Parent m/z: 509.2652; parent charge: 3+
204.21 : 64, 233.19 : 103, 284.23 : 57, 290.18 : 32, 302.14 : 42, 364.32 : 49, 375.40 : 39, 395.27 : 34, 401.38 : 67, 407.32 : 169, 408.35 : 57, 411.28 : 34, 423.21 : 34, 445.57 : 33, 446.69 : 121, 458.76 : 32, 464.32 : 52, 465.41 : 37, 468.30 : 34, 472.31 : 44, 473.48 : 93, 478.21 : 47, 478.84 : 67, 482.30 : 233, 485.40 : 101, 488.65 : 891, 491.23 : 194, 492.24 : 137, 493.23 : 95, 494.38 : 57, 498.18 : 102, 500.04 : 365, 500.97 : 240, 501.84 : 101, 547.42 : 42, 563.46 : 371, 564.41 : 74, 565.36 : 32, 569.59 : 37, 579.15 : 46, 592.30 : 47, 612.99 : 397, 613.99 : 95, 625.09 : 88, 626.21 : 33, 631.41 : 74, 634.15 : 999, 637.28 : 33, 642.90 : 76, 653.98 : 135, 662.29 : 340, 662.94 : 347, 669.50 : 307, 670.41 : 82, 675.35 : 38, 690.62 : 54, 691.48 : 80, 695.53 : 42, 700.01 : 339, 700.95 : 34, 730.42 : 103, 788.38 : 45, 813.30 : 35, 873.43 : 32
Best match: TSIVVGGVPM[Oxidation]HEQR
Match confidence: 99%
Modifications: oxidation on M10
Formula: C64H108N20O21S
Precursor error: +1.2 ppm
Explained intensity: 23%
Bonds covered: 5 of 13
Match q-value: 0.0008
Protein: RNA helicase (CHLRE_03g158750v5, A0A2K3DW82)
Location: 227-240
Precursor neutral mass: 1524.774 Da
Order not fixed by the main ion series: T1-S2, V5-G6, G7-V8, P9-R14
Peak assignments:
204.21 : 64 "unassigned", 233.19 : 103 "unassigned", 284.23 : 57 "b3-H2O", 290.18 : 32 "unassigned", 302.14 : 42 "b3", 364.32 : 49 "unassigned", 375.40 : 39 "unassigned", 395.27 : 34 "unassigned", 401.38 : 67 "b4", 407.32 : 169 "y6++", 408.35 : 57 "unassigned", 411.28 : 34 "unassigned", 423.21 : 34 "unassigned", 445.57 : 33 "unassigned", 446.69 : 121 "y12+++", 458.76 : 32 "unassigned", 464.32 : 52 "unassigned", 465.41 : 37 "unassigned", 468.30 : 34 "unassigned", 472.31 : 44 "unassigned", 473.48 : 93 "unassigned", 478.21 : 47 "unassigned", 478.84 : 67 "unassigned", 482.30 : 233 "b5-H2O", 485.40 : 101 "y8++", 488.65 : 891 "unassigned", 491.23 : 194 "unassigned", 492.24 : 137 "unassigned", 493.23 : 95 "unassigned", 494.38 : 57 "unassigned", 498.18 : 102 "unassigned", 500.04 : 365 "unassigned", 500.97 : 240 "unassigned", 501.84 : 101 "unassigned", 547.42 : 42 "unassigned", 563.46 : 371 "y10++", 564.41 : 74 "unassigned", 565.36 : 32 "unassigned", 569.59 : 37 "unassigned", 579.15 : 46 "unassigned", 592.30 : 47 "unassigned", 612.99 : 397 "y11++", 613.99 : 95 "unassigned", 625.09 : 88 "unassigned", 626.21 : 33 "unassigned", 631.41 : 74 "unassigned", 634.15 : 999 "unassigned", 637.28 : 33 "unassigned", 642.90 : 76 "unassigned", 653.98 : 135 "unassigned", 662.29 : 340 "unassigned", 662.94 : 347 "unassigned", 669.50 : 307 "y12++", 670.41 : 82 "unassigned", 675.35 : 38 "unassigned", 690.62 : 54 "unassigned", 691.48 : 80 "unassigned", 695.53 : 42 "unassigned", 700.01 : 339 "unassigned", 700.95 : 34 "unassigned", 730.42 : 103 "unassigned", 788.38 : 45 "unassigned", 813.30 : 35 "y6", 873.43 : 32 "unassigned"

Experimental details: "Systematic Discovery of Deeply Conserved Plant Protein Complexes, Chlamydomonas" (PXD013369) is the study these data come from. The origin of the sample is Chlamydomonas reinhardtii. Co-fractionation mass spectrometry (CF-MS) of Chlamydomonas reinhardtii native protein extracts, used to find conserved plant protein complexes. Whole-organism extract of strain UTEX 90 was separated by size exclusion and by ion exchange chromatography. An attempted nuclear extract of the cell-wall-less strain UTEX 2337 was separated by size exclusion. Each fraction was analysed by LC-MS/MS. The sample: run type: fraction series; material: whole cells; fraction: 50. The peptides result from digestion with trypsin. Fragmented using CID. Expect fragment mass errors of up to 0.5 m/z.